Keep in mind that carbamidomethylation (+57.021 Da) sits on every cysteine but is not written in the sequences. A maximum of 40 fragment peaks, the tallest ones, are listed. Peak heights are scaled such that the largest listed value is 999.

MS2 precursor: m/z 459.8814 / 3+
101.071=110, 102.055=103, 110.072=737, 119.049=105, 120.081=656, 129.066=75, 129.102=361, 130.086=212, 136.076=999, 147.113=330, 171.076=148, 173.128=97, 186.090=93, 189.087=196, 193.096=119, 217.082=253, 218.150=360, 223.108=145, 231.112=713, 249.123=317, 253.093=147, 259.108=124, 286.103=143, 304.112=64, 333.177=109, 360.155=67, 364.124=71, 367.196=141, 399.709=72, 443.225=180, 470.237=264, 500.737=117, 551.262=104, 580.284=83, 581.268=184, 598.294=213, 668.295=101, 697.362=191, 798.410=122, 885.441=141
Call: EFTDSTVQHDAK
Probability correct: 99%
Error: +1.1 ppm | Cleavages seen: 10 of 11 | Protein match: AAEL017349-PA (AaeL_AAEL017349, J9E9U8) | Protein positions: 103-114 | Observed mass: 1376.622 Da | Stretches of unproven order: E1-F2
Peak assignments: 110.072 [imm H]; 120.081 [imm F]; 129.102 [y1-18]; 218.150 [y2]; 147.113 [y1]; 249.123 [a2]; 470.237 [y4]; 217.082 [internal TD]; 598.294 [y5]; 130.086 [y1-17]; 189.087 [internal ST]; 697.362 [y6]; 581.268 [y5-17]; 443.225 [y8^2]; 171.076 [internal ST-18]; 253.093 [internal HD]; 286.103 [internal TDS-18]; 885.441 [y8]; 259.108 [b2-18]; 798.410 [y7]; 500.737 [y9^2]; 101.071 [imm Q]; 333.177 [y3]; 551.262 [y10^2]; 102.055 [a1]; 580.284 [y5-18]; 399.709 [y7^2]; 360.155 [b3-18]; 304.112 [internal TDS]

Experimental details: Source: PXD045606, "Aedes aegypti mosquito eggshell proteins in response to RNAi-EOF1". Sampled organism(s): Aedes aegypti aegypti. For digestion, trypsin was used. The mass spectrometer was Q Exactive Plus.